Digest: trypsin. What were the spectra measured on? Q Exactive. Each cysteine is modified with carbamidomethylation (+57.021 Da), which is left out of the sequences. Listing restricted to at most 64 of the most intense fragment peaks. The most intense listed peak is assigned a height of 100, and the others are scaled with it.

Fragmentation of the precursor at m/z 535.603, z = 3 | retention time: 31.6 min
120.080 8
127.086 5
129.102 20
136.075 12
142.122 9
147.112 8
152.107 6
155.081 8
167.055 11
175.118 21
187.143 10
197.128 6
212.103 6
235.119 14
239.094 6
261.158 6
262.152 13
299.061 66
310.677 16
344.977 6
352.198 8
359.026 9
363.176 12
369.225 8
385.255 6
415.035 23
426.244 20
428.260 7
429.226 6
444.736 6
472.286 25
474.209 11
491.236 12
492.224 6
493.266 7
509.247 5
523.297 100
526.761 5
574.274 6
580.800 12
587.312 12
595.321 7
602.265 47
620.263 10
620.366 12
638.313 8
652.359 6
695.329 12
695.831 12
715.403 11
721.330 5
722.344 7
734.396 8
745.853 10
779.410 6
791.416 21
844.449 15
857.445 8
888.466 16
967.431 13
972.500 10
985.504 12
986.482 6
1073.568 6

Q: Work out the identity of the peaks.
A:
175.118  y1
369.225  y3
426.244  y4
523.297  y5
262.152  y5²⁺
310.677  y6²⁺
734.396  y8
791.416  y9
888.466  y10
444.736  y10²⁺
985.504  y11
493.266  y11²⁺
492.224  b5
352.198  y3-NH3
474.209  b5-H2O
602.265  b6-H2O
967.431  b11-H2O
212.103  internal PGG
363.176  internal PHQ

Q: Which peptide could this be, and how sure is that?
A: EGAPHQPPGGGPPGPPR
Estimated probability: 99%
Not ruled out: none

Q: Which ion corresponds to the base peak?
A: It is y5 at m/z 523.297: the last 5 residues (PGPPR), charge 1+.

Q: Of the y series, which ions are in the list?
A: y1, y3, y4, y5, y6, y8, y9, y10 and y11.

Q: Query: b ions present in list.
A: b5.